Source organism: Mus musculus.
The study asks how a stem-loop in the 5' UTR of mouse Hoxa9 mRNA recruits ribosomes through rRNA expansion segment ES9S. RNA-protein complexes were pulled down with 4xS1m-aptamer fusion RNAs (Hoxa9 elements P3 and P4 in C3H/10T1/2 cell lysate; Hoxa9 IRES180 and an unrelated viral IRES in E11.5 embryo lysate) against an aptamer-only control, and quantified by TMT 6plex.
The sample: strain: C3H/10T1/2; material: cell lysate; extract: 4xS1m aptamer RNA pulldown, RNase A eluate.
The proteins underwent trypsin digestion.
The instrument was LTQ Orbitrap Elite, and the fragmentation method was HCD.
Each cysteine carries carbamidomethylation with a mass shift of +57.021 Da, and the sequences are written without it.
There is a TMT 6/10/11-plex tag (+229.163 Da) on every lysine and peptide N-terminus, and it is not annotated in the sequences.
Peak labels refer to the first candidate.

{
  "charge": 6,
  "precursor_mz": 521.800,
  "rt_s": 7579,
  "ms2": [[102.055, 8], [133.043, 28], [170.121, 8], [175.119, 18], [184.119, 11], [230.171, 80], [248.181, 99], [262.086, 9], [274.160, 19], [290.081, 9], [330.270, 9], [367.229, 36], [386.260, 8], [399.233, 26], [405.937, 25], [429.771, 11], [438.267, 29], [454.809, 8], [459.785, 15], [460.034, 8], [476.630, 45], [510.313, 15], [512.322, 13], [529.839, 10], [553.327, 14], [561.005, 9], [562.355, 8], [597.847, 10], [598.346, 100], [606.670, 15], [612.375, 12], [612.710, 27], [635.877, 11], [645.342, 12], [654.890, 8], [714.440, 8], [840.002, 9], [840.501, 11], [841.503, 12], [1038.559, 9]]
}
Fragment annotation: y1 = 175.119, y6^2 = 429.771, y7^3 = 405.937, y9^2 = 714.440, y9^3 = 476.630, y10^3 = 510.313, y11^3 = 553.327, y12^3 = 606.670, b1 = 367.229, b1^2 = 184.119, b2 = 438.267, b4^2 = 454.809, b5^2 = 512.322, b7^2 = 598.346, b7^3 = 399.233, b8^2 = 654.890, y6-17 = 841.503, int(CE-28) = 262.086, int(CE) = 290.081, int(KN(deam)GD) = 645.342, imm(E) = 102.055, imm(C(cam)) = 133.043, whole tag = 230.171
Best hit: HALKN(deam)GDICETPDKPKGTAR
ID confidence: 98%
Modifications: deamidation on N5
Molecular formula: C124[13C]16H233N33[15N]4O40S
Intensity explained: 66%
Bond coverage: 12 of 19
Measured neutral mass: 3124.756 Da
Residues whose order the peaks leave open: L3-K4, G6-D7, P12-D13, P15-A19